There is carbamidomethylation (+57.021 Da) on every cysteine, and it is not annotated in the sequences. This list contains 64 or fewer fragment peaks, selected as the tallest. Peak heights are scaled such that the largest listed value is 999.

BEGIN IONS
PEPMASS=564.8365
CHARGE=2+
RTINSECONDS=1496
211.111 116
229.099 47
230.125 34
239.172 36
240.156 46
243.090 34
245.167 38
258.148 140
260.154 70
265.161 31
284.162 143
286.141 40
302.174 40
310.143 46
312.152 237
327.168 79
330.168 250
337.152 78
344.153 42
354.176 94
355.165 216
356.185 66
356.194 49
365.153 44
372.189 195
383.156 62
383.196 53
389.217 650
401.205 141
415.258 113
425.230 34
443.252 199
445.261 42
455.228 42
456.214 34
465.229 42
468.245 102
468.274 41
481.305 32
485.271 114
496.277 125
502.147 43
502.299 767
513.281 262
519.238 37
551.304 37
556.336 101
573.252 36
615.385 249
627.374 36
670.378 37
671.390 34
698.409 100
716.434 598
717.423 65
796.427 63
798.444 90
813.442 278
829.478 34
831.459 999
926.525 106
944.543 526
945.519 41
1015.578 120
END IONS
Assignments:
y3 +NQK 389.217
y4 +I 502.299
y5 +I 615.385
y6 +T 716.434
y7 +D 831.459
y8 +I 944.543
y9 +A 1015.578
b6 627.374
y2-NH3 258.148
y3-NH3 372.189
y4-NH3 485.271
y7-H2O 813.442
y8-H2O 926.525
b5-H2O 496.277
internal IDT 330.168
internal INQ 356.194
internal AIDT 401.205
internal IDTI 443.252
Match: LAIDTIINQK [0.50]; alternatively IAIDTIINQK [0.50]
I/L variants: identical fragment masses.

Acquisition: Enzyme: trypsin. Spectra from timsTOF Pro.